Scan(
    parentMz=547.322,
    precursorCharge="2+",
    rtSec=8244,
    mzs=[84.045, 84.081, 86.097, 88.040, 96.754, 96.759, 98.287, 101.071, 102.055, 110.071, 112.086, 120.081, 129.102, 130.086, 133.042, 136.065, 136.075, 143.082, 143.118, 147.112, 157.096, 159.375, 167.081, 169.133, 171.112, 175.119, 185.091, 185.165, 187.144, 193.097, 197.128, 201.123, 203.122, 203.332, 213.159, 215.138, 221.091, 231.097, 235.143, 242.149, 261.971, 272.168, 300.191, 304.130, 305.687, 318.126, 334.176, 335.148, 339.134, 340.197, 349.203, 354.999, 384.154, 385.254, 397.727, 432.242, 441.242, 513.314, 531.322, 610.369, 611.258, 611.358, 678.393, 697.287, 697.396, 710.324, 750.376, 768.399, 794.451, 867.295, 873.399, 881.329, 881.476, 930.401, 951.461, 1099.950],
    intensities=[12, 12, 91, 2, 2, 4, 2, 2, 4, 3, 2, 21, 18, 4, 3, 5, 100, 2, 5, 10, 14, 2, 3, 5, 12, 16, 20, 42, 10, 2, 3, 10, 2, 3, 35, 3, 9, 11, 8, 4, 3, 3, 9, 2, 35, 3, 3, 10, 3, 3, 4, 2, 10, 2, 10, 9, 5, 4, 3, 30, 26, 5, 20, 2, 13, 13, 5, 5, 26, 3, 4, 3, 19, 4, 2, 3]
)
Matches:
- VLSPSPGALPR [almost certain]
PTMs: none
Chemical formula: C49H84N14O14
Theoretical neutral mass: 1092.6291 Da
Intensity explained: 50%
Bond coverage: 8 of 10
Observed mass: 1092.629 Da
Order not fixed by the main ion series: V1-L2, G7-A8
Identified fragments:
  175.119 y1 +R
  272.168 y2 +P
  385.254 y3 +L
  513.314 y5 +GA
  610.369 y6 +P
  305.687 y6 2+
  697.396 y7 +S
  349.203 y7 2+
  794.451 y8 +P
  397.727 y8 2+
  881.476 y9 +S
  441.242 y9 2+
  213.159 b2 +VL
  300.191 b3 +S
  340.197 y7-H2O 2+
  432.242 y9-H2O 2+
  185.165 a2
  157.096 internal SP-CO
  167.081 internal SP-H2O
  185.091 internal SP
  201.123 internal LS
  242.149 internal GAL
  86.097 immonium L/I
  112.086 immonium R-NH3

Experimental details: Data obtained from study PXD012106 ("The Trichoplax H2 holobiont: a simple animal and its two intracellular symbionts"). The sample was sourced from Trichoplax sp. H2. Experimental condition: material: whole animals. The sample was digested using trypsin. Spectra from Q Exactive, fragmentation method HCD.